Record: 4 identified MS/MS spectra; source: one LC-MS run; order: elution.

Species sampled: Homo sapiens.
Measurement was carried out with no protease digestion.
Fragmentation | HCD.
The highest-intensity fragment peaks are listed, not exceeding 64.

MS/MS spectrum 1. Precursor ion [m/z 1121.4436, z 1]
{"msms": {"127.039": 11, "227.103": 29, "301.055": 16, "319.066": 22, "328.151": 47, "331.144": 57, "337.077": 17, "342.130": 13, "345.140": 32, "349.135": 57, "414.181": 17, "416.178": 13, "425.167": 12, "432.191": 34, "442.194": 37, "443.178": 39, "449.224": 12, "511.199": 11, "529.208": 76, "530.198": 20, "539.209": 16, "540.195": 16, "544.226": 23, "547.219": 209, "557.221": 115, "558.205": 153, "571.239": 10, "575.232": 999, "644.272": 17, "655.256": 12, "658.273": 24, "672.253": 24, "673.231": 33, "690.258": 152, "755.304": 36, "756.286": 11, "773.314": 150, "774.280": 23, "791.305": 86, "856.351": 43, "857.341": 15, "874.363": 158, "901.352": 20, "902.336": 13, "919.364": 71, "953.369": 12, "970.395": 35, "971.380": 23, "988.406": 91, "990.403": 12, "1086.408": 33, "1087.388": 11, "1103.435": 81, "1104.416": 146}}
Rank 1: MAQTDPETND
Confidence in the match: 99%
Alternatives: none found
Molecular formula: C43H68N12O21S
Monoisotopic mass: 1120.4343 Da
Measured neutral mass: 1120.436 Da
Fragment assignments: y3 = 349.135, y5 = 575.232, y6 = 690.258, y7 = 791.305, y8 = 919.364, y9 = 990.403, b3 = 331.144, b4 = 432.191, b5 = 547.219, b6 = 644.272, b7 = 773.314, b8 = 874.363, b9 = 988.406, y5-18 = 557.221, y5-17 = 558.205, y6-18 = 672.253, y6-17 = 673.231, y7-17 = 774.280, y8-18 = 901.352, y8-17 = 902.336, b5-18 = 529.208, b7-18 = 755.304, b7-17 = 756.286, b8-18 = 856.351, b8-17 = 857.341, b9-18 = 970.395, b9-17 = 971.380, precursor-18 = 1103.435, precursor-17 = 1104.416, internal PE = 227.103, internal PET = 328.151, internal DPE = 342.130, internal QTD = 345.140, internal AQTD = 416.178, internal QTDP = 442.194, internal TDPE = 443.178

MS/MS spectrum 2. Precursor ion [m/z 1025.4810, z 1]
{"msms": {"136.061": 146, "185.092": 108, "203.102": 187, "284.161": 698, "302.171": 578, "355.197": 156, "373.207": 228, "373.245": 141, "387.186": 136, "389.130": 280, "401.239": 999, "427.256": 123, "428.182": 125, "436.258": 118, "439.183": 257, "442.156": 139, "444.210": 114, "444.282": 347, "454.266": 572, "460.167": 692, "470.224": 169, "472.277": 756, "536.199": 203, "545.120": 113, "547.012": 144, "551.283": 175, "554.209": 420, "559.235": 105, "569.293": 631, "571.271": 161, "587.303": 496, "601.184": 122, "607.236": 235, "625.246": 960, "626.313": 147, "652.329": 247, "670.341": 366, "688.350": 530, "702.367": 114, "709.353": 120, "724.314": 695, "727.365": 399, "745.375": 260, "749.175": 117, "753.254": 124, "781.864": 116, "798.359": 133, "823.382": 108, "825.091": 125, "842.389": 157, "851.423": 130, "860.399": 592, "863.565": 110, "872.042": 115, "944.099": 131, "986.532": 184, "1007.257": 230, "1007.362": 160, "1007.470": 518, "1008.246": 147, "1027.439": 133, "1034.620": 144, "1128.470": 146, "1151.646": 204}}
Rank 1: TTVVADTGDF
Confidence in the match: 99%
Alternatives: none found
Molecular formula: C44H68N10O18
Monoisotopic mass: 1024.4713 Da
Measured neutral mass: 1024.474 Da
Fragment assignments: y4 = 439.183, y5 = 554.209, y6 = 625.246, y7 = 724.314, y8 = 823.382, b2 = 203.102, b3 = 302.171, b4 = 401.239, b5 = 472.277, b6 = 587.303, b7 = 688.350, b8 = 745.375, b9 = 860.399, y5-18 = 536.199, y6-18 = 607.236, b5-18 = 454.266, b6-18 = 569.293, b7-18 = 670.341, b8-18 = 727.365, b9-18 = 842.389, a4 = 373.245, a5 = 444.282, precursor-18 = 1007.470, internal VADT = 387.186, internal DTGD = 389.130

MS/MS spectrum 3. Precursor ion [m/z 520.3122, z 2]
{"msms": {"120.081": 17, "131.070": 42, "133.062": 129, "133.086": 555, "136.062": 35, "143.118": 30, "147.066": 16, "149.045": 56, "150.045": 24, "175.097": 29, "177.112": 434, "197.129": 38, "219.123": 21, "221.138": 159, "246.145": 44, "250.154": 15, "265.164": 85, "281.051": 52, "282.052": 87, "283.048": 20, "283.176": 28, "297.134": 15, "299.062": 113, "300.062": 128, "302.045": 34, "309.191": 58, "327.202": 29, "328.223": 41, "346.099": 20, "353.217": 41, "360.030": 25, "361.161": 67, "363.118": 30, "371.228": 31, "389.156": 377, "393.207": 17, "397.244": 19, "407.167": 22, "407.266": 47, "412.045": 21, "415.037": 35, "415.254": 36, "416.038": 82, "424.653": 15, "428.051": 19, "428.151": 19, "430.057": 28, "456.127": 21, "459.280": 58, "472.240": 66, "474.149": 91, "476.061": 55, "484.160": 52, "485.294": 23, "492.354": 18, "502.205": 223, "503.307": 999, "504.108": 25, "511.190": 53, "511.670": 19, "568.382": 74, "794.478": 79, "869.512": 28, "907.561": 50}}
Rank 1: AVGKVIPELN
Confidence in the match: 90%
Alternatives: none found
Molecular formula: C47H82N12O14
Monoisotopic mass: 1038.6073 Da
Measured neutral mass: 1038.610 Da
Fragment assignments: y1 = 133.062, y2 = 246.145, y4 = 472.240, y8 = 869.512, b6 = 568.382, b8 = 794.478, b9 = 907.561, a2 = 143.118

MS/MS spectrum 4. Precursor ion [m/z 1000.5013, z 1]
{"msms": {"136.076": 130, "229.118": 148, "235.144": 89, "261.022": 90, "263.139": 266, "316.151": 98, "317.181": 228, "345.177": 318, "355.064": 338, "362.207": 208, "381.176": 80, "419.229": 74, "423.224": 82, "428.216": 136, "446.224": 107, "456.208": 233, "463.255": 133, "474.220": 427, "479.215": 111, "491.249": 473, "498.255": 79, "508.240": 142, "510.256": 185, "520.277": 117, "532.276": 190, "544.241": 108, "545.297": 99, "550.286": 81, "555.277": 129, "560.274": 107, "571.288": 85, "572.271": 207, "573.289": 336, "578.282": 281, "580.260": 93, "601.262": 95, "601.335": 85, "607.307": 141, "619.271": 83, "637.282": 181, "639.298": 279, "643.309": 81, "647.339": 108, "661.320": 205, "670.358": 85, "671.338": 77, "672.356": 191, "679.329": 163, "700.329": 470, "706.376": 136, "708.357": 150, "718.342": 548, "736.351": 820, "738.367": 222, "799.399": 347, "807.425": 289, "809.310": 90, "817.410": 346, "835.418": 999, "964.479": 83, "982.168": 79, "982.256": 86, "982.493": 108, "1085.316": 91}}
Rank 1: YVVESTGVF
Confidence in the match: 99%
Alternatives: none found
Molecular formula: C47H69N9O15
Monoisotopic mass: 999.4913 Da
Measured neutral mass: 999.494 Da
Fragment assignments: y4 = 423.224, y5 = 510.256, y6 = 639.298, y7 = 738.367, b2 = 263.139, b3 = 362.207, b4 = 491.249, b5 = 578.282, b6 = 679.329, b7 = 736.351, b8 = 835.418, b5-18 = 560.274, b6-18 = 661.320, b7-18 = 718.342, b8-18 = 817.410, a2 = 235.144, a4 = 463.255, a5 = 550.286, a7 = 708.357, a8 = 807.425, precursor-18 = 982.493, internal VE = 229.118, internal VES = 316.151, internal STGV = 345.177, imm. Y = 136.076